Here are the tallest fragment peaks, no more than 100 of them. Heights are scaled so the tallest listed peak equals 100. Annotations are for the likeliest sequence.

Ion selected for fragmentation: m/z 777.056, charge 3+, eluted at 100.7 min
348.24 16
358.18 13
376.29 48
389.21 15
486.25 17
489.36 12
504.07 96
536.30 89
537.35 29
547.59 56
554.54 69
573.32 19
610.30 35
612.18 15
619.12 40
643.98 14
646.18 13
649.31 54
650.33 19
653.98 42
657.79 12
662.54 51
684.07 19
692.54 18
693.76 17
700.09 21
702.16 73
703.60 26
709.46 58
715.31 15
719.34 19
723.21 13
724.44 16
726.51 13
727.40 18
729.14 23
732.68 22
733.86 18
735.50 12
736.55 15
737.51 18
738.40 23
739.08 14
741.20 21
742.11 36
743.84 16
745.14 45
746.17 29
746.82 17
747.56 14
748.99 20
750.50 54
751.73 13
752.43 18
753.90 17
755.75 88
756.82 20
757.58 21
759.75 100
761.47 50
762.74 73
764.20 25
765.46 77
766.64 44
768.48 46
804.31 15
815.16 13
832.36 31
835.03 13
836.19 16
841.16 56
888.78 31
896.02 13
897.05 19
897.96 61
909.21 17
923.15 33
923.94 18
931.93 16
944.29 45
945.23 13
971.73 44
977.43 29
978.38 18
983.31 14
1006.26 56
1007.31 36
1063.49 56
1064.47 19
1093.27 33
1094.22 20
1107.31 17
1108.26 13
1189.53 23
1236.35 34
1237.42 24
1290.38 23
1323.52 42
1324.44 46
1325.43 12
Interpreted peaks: 376.29 = y1+ +K(tmt) | 536.30 = y2+ +C(cam) | 649.31 = y3+ +L | 909.21 = y5+ +ME | 1006.26 = y6+ +P | 1093.27 = y7+ +S | 750.50 = y10++ +NYE | 573.32 = b3+ +(tmt)-ETL | 702.16 = b4+ +E | 944.29 = b7+ +AGN | 1107.31 = b8+ +Y | 554.54 = b8++ | 1236.35 = b9+ +E | 619.12 = b9++ | 1323.52 = b10+ +S | 662.54 = b10++ | 841.16 = b13++ +PME | 358.18 = y1-H2O+ | 537.35 = y2+ iso1 | 650.33 = y3+ iso1 | 945.23 = b7+ iso1 | 1007.31 = y6+ iso1 | 1094.22 = y7+ iso1 | 1108.26 = b8+ iso1 | 1237.42 = b9+ iso1
Interpretation: (tmt)-ETLEAGNYESPMELC(cam)K(tmt), probability 0.99
Modified residues: a TMT 6/10/11-plex tag on the N-terminus, carbamidomethylation on C15 and a TMT 6/10/11-plex tag on K16
Molecular formula: C94[13C]8H163N21[15N]2O34S2

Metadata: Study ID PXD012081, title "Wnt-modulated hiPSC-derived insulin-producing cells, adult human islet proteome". Organism of origin: Homo sapiens. Sample conditions: run type: fraction series; material: hiPSC-derived pancreatic endocrine cells and adult pancreatic islets (mixed in TMT pool); extract: basic pH reversed-phase peptide fraction. Digested with trypsin. Instrument = Orbitrap Fusion; fragmentation = CID. Low-resolution MS/MS; allow 0.5 m/z on fragment masses.